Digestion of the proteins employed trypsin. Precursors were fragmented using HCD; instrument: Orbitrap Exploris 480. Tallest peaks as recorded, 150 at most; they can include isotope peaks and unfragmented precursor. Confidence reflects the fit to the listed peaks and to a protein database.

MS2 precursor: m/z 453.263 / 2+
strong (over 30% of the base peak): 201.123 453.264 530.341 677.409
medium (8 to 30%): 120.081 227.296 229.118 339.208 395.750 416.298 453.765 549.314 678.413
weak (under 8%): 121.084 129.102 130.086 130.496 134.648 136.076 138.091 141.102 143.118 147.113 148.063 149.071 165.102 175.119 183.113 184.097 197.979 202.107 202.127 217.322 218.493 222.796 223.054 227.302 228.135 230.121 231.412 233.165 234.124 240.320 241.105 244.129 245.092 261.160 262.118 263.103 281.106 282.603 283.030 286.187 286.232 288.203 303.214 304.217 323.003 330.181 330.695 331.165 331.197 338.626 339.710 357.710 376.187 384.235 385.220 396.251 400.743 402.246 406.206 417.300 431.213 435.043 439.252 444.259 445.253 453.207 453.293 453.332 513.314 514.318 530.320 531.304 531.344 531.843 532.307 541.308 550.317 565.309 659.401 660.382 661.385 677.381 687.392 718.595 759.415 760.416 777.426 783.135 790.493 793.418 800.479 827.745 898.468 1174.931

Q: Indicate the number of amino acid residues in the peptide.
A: Length: 7 residues.

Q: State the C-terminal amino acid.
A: K = lysine.

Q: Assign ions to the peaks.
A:
201.123 a2
677.409 y5
453.264 p 2+
530.341 y4
120.081 immonium F
339.208 y5 2+
229.118 b2
678.413 y5 isotope
453.765 p 2+ isotope
395.750 y6 2+
416.298 y3
660.382 y5-NH3
339.710 y5 2+ isotope
531.344 y4 isotope
202.127 a2 isotope
513.314 y4-NH3
303.214 y2
396.251 y6 2+ isotope
233.165 LF-CO internal
129.102 y1-H2O
330.695 y5-NH3 2+
147.113 y1
531.304 FNIR internal
444.259 p-H2O 2+
262.118 FN internal
376.187 b3
130.086 y1-NH3
661.385 y5-NH3 isotope
514.318 y4-NH3 isotope
759.415 b6
234.124 FN-CO internal
286.187 y2-NH3
121.084 immonium F isotope
532.307 FNIR internal isotope
261.160 LF internal
760.416 b6 isotope
417.300 y3 isotope
331.197 y5-NH3 2+ isotope
384.235 NIR internal
304.217 y2 isotope
790.493 y6
230.121 b2 isotope
228.135 NI internal

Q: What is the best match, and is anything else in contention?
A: DLFNIRK
Posterior probability: 0.99
Next best: n/a

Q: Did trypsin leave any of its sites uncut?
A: The chain stayed uncut after R6, which makes 1.